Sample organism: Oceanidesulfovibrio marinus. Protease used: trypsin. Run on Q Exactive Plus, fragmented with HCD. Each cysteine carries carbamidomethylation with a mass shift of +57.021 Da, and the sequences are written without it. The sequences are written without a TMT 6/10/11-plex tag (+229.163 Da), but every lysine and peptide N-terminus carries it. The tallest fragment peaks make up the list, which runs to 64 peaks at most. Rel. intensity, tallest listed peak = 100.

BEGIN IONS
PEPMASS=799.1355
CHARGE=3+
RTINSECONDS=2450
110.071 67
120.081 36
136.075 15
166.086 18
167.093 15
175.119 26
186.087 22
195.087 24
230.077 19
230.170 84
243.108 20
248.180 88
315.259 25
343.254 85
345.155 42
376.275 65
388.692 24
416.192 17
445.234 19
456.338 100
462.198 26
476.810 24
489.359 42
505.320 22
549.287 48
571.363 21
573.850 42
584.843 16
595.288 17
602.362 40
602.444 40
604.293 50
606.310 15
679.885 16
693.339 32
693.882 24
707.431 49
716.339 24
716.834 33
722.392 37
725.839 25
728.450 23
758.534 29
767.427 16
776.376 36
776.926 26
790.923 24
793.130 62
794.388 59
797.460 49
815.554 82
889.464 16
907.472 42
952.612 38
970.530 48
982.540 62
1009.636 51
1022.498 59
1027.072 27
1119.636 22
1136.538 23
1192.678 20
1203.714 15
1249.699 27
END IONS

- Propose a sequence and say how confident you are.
  ILPEDANPLGHGHGGVILK
Estimated confidence: 0.99

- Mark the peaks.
  376.275: y1
489.359: y2
602.444: y3
758.534: y5
815.554: y6
952.612: y7
476.810: y7++
1009.636: y8
505.320: y8++
573.850: y9++
1203.714: y10
602.362: y10++
707.431: y12++
970.530: y17++
1027.072: y18++
343.254: b1
456.338: b2
797.460: b5
982.540: b7
1192.678: b9
1249.699: b10
693.882: b11++
722.392: b12++
790.923: b13++
315.259: a1
793.130: parent-H2O+++
167.093: internal GH-CO
186.087: internal AN
195.087: internal GH
110.071: H immonium
230.170: whole tag

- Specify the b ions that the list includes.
  b1, b2, b5, b7, b9, b10, b11, b12 and b13.